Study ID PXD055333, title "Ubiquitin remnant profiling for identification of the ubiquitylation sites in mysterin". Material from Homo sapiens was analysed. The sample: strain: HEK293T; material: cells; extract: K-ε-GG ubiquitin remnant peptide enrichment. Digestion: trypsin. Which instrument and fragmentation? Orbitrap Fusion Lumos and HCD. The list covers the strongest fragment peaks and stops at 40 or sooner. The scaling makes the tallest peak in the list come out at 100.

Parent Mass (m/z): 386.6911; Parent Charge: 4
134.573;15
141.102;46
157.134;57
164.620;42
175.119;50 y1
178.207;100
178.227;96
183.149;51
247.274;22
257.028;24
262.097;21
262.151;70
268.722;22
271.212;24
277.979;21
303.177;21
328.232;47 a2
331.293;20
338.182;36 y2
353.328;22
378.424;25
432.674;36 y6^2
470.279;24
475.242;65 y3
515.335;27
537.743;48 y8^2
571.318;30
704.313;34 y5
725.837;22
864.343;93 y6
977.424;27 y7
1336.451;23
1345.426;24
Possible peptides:
- K[+114.0429]INPIC[+57.0215]NDHYR: 99%
Molecular formula: C65H102N22O20S; Error: -0.5 ppm; Matched intensity: 34%; Bond coverage: 7 of 10; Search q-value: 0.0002; Residues whose order the peaks leave open: K1-N3, N7-D8